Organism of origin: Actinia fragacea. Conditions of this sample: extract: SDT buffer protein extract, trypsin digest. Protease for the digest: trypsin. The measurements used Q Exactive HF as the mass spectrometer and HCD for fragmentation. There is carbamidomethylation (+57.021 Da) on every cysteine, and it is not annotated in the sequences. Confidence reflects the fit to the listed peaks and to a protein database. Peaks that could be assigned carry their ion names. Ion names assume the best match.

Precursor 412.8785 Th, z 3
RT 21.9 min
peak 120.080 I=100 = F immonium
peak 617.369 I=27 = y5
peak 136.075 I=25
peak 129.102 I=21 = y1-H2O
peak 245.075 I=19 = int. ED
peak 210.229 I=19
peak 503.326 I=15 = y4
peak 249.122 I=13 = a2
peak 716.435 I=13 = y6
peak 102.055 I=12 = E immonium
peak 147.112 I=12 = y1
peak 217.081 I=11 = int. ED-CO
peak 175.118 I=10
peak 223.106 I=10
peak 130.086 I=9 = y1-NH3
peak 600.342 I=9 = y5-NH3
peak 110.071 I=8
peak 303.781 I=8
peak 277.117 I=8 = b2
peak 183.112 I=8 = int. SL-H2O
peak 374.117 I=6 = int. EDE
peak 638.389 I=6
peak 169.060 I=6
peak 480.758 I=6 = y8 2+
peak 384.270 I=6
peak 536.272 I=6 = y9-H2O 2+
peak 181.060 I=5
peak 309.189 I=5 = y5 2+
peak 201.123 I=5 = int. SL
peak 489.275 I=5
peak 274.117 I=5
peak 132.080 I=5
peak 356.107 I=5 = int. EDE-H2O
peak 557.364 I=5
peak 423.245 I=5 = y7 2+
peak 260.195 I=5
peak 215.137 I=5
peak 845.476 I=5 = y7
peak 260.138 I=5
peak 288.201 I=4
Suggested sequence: FEDEVNSLRK, 99%
Theoretical neutral mass: 1235.6146 Da
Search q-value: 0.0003
Source protein: GRIP and coiled-coil domain-containing protein 2-like (LOC116301995, A0A6P8IJG5)
Location: 1002-1011
Measured neutral mass: 1235.614 Da
Cleavage: one end was not made by the enzyme